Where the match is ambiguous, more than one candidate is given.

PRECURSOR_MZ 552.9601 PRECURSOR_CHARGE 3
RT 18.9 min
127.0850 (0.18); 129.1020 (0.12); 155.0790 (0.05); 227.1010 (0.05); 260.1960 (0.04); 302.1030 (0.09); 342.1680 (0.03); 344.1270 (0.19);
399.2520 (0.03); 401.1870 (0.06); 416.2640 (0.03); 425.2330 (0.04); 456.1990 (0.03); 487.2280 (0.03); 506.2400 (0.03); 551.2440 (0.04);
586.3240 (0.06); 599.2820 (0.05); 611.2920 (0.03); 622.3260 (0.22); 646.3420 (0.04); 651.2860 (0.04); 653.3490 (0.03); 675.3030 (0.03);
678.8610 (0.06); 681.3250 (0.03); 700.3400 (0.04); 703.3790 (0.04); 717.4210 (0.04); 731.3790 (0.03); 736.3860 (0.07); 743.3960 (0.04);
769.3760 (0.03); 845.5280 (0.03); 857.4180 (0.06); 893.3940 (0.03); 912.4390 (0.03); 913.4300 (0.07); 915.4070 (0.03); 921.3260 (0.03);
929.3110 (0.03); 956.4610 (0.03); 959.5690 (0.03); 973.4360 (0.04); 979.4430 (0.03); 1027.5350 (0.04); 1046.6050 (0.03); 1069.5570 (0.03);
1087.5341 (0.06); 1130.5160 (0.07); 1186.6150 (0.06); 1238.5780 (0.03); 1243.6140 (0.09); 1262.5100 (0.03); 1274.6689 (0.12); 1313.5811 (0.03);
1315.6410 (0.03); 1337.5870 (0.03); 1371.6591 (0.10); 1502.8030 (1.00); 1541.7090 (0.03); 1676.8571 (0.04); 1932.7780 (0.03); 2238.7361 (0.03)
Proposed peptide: GPPMDISNKASGEIKI [99%]
Modified residues: none
Formula: C71H121N19O24S
Precursor error: +1.9 ppm
Intensity explained: 44%
Bonds covered: 9 of 15
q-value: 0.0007
From protein: Transmembrane 9 superfamily member 2 (TM9SF2, Q99805)
Protein positions: 252-267
Taxon: Homo sapiens
Observed mass: 1655.858 Da
Stretches of unproven order: G1-P2, D5-I6, S11-I14, K15-I16
Fragment annotation: 127.0850: a2; 155.0790: b2; 260.1960: y2; 344.1270: internal PMD; 506.2400: b10²⁺; 611.2920: b6; 703.3790: y13²⁺; 717.4210: y7; 743.3960: y14-NH3²⁺; 845.5280: y8; 959.5690: y9; 1046.6050: y10; 1274.6689: y12; 1502.8030: y14

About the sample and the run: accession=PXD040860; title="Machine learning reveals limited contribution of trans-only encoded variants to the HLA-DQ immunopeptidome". Sample species: Homo sapiens. Recorded for this sample: run type: fraction series; strain: IHW09031; material: HLA-homozygous B lymphoblastoid cells; medium: RPMI with 15% fetal bovine serum and sodium pyruvate; extract: HLA-DQ-bound peptides (SPVL3 antibody affinity eluate); fraction: RP-HPLC fraction 20. Digestion: none; peptides measured without protease treatment. Instrument = TripleTOF 5600.